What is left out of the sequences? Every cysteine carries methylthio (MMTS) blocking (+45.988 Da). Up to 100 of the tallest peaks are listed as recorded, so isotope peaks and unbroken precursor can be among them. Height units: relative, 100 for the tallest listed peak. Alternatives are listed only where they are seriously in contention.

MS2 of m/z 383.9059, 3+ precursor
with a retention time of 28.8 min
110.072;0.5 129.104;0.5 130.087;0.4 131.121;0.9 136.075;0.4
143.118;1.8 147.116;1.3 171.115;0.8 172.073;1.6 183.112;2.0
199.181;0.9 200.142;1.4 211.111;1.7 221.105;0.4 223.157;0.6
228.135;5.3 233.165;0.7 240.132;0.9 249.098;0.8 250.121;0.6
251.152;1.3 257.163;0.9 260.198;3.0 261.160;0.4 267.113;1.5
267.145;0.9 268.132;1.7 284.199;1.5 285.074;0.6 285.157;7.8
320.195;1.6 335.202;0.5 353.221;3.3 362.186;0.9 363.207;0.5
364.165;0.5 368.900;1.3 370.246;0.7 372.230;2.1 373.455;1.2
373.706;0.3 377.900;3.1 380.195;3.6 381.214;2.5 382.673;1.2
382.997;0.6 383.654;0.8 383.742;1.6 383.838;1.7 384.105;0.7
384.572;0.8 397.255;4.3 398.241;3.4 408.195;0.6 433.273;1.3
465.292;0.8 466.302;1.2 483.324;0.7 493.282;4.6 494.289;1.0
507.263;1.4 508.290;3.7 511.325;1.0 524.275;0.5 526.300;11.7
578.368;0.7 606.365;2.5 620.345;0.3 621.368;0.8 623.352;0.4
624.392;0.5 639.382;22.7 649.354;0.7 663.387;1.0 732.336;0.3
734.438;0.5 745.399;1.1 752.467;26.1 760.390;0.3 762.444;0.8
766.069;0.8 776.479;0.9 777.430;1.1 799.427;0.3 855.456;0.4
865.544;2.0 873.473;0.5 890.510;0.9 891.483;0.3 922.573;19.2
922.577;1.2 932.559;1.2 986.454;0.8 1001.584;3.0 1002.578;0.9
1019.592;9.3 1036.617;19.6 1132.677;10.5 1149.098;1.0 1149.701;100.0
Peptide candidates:
- LNGLLLEHIK	99%
Mods: none | Formula: C53H92N14O14 | Calculated mass: 1148.6917 Da | Error: +3.6 ppm | Intensity explained: 82% | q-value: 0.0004 | Stretches of unproven order: none
Interpreted peaks: y1 +K at 147.116 | y2 +I at 260.198 | y3 +H at 397.255 | y4 +E at 526.300 | y5 +L at 639.382 | y5(2+) at 320.195 | y6 +L at 752.467 | y7 +L at 865.544 | y7(2+) at 433.273 | y8 +G at 922.573 | y9 +N at 1036.617 | b2 +LN at 228.135 | b3 +G at 285.157 | b4 +L at 398.241 | b5 +L at 511.325 | b8 +LEH at 890.510 | y1-H2O at 129.104 | y1-NH3 at 130.087 | y4-H2O at 508.290 | y5-H2O at 621.368 | y9-NH3 at 1019.592 | b2-NH3 at 211.111 | b3-H2O at 267.145 | b3-NH3 at 268.132 | b4-NH3 at 381.214 | b8-NH3 at 873.473 | a2 at 200.142 | a3 at 257.163 | a4 at 370.246 | a5 at 483.324 | parent-H2O(3+) at 377.900 | parent at 1149.701 | int. GL-CO at 143.118 | int. GL at 171.115 | int. NG at 172.073 | int. HI-CO at 223.157 | int. EH-H2O at 249.098 | int. HI at 251.152 | int. EH at 267.113 | int. GLL at 284.199 | int. LEH-H2O at 362.186 | int. LEH at 380.195 | int. LLEH at 493.282 | immonium H at 110.072 | int. LLEH isotope at 494.289

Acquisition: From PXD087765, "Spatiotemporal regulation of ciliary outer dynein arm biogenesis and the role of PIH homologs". The biological material was derived from Trypanosoma brucei. Conditions of this sample: genotype: PIH1D1 RNAi knockdown. Digestion of the proteins employed trypsin. What were the spectra measured on? TripleTOF 5600.